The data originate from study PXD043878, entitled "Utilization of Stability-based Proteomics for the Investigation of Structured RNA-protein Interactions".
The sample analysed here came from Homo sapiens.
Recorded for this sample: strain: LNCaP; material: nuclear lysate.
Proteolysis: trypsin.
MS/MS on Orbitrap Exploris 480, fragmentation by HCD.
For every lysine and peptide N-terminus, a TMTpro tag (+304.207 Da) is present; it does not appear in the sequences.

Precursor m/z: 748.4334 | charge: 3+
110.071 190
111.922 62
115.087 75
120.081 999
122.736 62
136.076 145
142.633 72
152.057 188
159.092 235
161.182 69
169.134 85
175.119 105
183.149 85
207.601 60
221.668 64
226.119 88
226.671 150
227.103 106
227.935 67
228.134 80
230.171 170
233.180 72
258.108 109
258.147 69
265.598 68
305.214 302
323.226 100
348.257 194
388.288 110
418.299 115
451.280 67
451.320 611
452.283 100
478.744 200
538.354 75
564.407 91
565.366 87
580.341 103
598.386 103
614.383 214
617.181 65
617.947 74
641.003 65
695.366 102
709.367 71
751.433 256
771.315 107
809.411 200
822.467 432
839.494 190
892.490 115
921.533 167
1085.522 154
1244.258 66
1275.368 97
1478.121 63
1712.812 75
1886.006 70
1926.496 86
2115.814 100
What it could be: {"LFADAVQELLPQYK": 0.99}
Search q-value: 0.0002; Protein: DNA replication licensing factor MCM7 (MCM7, P33993); Position in protein: 76-89; Species: Homo sapiens; Order not shown by the fragments: A3-D4, Q7-L10, P11-Q12
Fragment assignments:
* 120.081 = imm F
* 136.076 = imm Y
* 258.108 = internal-ADA
* 305.214 = tag ion
* 418.299 = b1
* 451.320 = y1
* 452.283 = internal-LLPQ
* 565.366 = b2
* 614.383 = y2
* 751.433 = b4
* 822.467 = b5
* 839.494 = y4
* 921.533 = b6